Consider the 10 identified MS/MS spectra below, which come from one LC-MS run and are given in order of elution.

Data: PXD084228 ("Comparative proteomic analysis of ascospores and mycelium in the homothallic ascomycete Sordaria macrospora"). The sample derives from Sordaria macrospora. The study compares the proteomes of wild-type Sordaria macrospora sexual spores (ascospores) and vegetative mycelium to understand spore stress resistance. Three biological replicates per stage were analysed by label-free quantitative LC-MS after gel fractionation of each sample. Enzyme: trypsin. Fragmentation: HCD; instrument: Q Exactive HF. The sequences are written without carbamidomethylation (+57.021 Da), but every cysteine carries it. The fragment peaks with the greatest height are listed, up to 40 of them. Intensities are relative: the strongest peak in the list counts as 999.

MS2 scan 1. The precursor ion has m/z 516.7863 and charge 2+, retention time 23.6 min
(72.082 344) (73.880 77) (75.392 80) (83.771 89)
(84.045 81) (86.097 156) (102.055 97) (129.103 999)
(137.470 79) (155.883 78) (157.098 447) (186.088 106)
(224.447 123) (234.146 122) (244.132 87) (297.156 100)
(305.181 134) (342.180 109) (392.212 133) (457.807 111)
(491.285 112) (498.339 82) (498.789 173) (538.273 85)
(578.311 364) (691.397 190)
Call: GVANLSVSASK
Certainty: very high
Competing matches: nothing close
Modifications: none; Molecular formula: C43H77N13O16; Mass error: -3.0 ppm; Backbone bonds with an ion: 7 of 10
Assigned peaks:
72.08: V immonium
86.10: L/I immonium
129.10: a2
157.10: b2
186.09: internal AN
234.15: y2
305.18: y3
342.18: b4
392.21: y4
491.29: y5
578.31: y6
691.40: y7

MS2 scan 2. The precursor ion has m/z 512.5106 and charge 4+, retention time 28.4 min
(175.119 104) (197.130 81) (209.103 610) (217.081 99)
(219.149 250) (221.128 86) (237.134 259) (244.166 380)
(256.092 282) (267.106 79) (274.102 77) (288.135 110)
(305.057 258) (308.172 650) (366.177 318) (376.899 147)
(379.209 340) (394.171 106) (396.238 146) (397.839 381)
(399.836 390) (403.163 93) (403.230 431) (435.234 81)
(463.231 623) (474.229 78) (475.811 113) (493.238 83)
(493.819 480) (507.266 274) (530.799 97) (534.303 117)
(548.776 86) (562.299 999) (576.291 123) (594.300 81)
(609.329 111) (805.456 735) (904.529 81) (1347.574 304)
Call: AHVAQSEDGTFVPVEHVPK
Certainty: very high
Competing matches: nothing close
Modifications: none; Molecular formula: C91H139N25O29; Mass error: -1.8 ppm; Backbone bonds with an ion: 9 of 18
Assigned peaks:
209.10: b2
244.17: y2
256.09: internal DGT-H2O
274.10: internal DGT
308.17: b3
366.18: internal VEH
379.21: b4
403.23: y7++
463.23: internal PVEH
507.27: b5
562.30: internal PVEHV
576.29: b6-H2O
594.30: b6
609.33: y5
805.46: y7
904.53: y8

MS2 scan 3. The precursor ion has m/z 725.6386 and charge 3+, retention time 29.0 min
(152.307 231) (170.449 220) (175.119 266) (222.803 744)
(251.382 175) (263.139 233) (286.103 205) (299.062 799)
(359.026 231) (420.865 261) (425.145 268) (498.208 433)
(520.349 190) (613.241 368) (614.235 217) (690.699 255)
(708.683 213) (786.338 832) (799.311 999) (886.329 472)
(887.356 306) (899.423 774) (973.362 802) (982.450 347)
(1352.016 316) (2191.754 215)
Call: YVVHGDDITSDSSGEDCYR
Certainty: very high
Competing matches: nothing close
Modifications: only the fixed ones; Molecular formula: C89H131N25O37S; Mass error: +3.7 ppm; Backbone bonds with an ion: 9 of 18
Assigned peaks:
175.12: y1
263.14: b2
498.21: y3
613.24: y4
786.34: b7
799.31: y6
886.33: y7
899.42: b8
973.36: y8
982.45: b9-H2O

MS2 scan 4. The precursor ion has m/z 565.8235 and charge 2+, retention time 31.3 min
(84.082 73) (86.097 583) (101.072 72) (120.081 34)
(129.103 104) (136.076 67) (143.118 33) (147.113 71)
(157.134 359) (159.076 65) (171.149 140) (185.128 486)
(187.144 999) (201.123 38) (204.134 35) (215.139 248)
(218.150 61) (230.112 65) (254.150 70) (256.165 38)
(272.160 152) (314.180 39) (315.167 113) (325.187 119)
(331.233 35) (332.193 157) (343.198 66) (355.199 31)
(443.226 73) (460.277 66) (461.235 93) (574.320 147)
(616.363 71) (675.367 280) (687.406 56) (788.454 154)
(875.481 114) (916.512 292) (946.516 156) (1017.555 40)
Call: LAASITLEQGK
Certainty: very high
Competing matches: nothing close
Modifications: none; Molecular formula: C49H87N13O17; Mass error: -1.6 ppm; Backbone bonds with an ion: 10 of 10
Assigned peaks:
84.08: K-NH3 immonium
86.10: L/I immonium
101.07: Q immonium
129.10: y1-H2O
147.11: y1
157.13: a2
159.08: internal AS
185.13: b2
187.14: internal IT-CO
201.12: internal SI
204.13: y2
215.14: internal IT
230.11: internal AAS
254.15: internal ASI-H2O
256.17: b3
272.16: internal ASI
314.18: y3-H2O
315.17: y3-NH3
325.19: b4-H2O
332.19: y3
343.20: b4
443.23: y4-H2O
461.24: y4
574.32: y5
675.37: y6
788.45: y7
875.48: y8
946.52: y9
1017.56: y10

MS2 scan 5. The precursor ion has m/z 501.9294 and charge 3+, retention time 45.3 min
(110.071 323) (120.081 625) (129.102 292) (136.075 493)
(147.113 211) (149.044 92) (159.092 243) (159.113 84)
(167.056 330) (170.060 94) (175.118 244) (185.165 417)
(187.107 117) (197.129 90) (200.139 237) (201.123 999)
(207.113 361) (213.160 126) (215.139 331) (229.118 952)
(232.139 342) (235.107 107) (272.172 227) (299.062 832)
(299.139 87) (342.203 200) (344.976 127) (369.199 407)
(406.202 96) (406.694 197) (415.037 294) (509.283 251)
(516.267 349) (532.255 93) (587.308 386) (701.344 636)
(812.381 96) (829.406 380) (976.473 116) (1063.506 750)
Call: VEIVSFQNAFHGR
Certainty: very high
Competing matches: nothing close
Modifications: none; Molecular formula: C68H102N20O19; Mass error: +2.2 ppm; Backbone bonds with an ion: 11 of 12
Assigned peaks:
110.07: H immonium
120.08: F immonium
159.11: internal VS-CO
175.12: y1
185.17: internal IV-CO
187.11: internal VS
201.12: a2
207.11: internal SF-CO
213.16: internal IV
229.12: b2
232.14: y2
235.11: internal SF
342.20: b3
369.20: y3
406.69: y7-NH3++
516.27: y4
532.26: y9++
587.31: y5
701.34: y6
812.38: y7-NH3
829.41: y7
976.47: y8
1063.51: y9

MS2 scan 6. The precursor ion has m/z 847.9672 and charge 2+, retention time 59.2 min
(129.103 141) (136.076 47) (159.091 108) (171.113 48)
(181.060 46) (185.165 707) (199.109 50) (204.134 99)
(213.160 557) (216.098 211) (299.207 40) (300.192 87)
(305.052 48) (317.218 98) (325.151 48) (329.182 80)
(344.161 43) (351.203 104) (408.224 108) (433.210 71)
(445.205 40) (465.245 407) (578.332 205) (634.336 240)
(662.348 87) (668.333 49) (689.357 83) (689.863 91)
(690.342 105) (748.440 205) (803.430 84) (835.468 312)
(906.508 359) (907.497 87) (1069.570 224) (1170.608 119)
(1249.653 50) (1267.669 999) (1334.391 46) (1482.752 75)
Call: LVSQPTYASGLIGGFGK
Certainty: high
Competing matches: nothing close
Modifications: none; Molecular formula: C78H123N19O23; Mass error: +9.4 ppm; Backbone bonds with an ion: 13 of 16
Assigned peaks:
129.10: y1-H2O
136.08: Y immonium
171.11: internal GL
185.17: a2
199.11: internal PT
204.13: y2
213.16: b2
216.10: internal SQ
300.19: b3
329.18: internal ASGL
351.20: y3
408.22: y4
433.21: internal PTYA
465.25: y5
578.33: y6
634.34: y13++
689.36: y14-H2O++
689.86: y14-NH3++
748.44: y8
835.47: y9
906.51: y10
1069.57: y11
1170.61: y12
1249.65: y13-H2O
1267.67: y13
1482.75: y15

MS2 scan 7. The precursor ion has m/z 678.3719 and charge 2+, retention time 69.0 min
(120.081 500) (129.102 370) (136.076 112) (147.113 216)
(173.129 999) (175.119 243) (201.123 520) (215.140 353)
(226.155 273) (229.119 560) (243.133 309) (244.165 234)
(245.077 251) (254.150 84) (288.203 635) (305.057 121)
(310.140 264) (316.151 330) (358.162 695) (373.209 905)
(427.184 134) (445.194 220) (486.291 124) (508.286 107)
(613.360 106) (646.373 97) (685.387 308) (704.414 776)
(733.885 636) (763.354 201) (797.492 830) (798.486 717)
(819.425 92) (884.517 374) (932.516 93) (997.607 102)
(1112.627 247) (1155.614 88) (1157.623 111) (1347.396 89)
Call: SLDELLAQLPEK
Certainty: very high
Competing matches: nothing close
Modifications: none; Molecular formula: C60H102N14O21; Mass error: -3.8 ppm; Backbone bonds with an ion: 7 of 11
Assigned peaks:
129.10: y1-H2O
147.11: y1
173.13: a2
201.12: b2
316.15: b3
358.16: internal LDE
373.21: y3
427.18: b4-H2O
445.19: b4
486.29: y4
685.39: y6
1155.61: y10

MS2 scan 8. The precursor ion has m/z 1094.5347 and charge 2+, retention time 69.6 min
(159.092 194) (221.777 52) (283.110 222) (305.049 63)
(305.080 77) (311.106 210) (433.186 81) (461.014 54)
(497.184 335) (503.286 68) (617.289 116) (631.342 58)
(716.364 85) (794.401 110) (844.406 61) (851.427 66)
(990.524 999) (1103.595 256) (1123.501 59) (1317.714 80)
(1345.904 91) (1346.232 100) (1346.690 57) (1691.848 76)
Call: M(ox)YWGTSETLLPVYQEVQK
Certainty: high
Competing matches: nothing close
Modifications: oxidation on M1; Molecular formula: C100H150N22O31S; Mass error: -0.4 ppm; Backbone bonds with an ion: 7 of 17
Assigned peaks:
159.09: W immonium
283.11: a2
311.11: b2
433.19: b3-CH4SO
497.18: b3
503.29: y4
617.29: internal PVYQE
631.34: y5
716.36: internal PVYQEV
794.40: y6
990.52: y8
1103.60: y9

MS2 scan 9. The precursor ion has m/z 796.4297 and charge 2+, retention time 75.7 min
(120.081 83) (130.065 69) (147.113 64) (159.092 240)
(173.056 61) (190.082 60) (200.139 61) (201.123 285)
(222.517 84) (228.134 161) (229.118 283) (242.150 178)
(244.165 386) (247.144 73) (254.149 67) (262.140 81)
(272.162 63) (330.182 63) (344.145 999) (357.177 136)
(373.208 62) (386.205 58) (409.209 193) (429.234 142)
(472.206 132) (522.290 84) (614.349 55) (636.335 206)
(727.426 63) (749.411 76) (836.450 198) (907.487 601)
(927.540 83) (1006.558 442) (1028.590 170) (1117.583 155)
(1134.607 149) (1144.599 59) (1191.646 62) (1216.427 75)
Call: LGTEYTSLIAALDPK
Certainty: very high
Competing matches: nothing close
Modifications: none; Molecular formula: C72H118N16O24; Mass error: -3.5 ppm; Backbone bonds with an ion: 8 of 14
Assigned peaks:
147.11: y1
244.17: y2
254.15: b3-H2O
272.16: b3
614.35: y6
727.43: y7
927.54: y9
1028.59: y10
1191.65: y11
Likely also present: IDDLQVASLNLFDK (2+, m/z 795.92): b2 229.12, y2 262.14, b3 344.15, y3 409.21, y4 522.29, y5 636.34, y6 749.41, y7 836.45, y8 907.49, y10 1134.61

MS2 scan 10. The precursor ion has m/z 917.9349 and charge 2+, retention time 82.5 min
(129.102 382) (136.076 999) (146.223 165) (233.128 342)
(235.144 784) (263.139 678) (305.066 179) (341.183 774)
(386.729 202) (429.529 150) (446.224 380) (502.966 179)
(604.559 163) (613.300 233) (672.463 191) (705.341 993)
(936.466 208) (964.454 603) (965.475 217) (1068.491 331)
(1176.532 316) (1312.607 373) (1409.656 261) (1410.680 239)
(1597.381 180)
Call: YVYPPFGVDFGFPDKS
Certainty: high
Competing matches: nothing close
Modifications: none; Molecular formula: C91H119N17O24; Mass error: -3.3 ppm; Backbone bonds with an ion: 5 of 15
Assigned peaks:
136.08: Y immonium
235.14: a2
263.14: b2
341.18: internal PDK
446.22: y4
705.34: y13++
1068.49: y10
1312.61: y12
1409.66: y13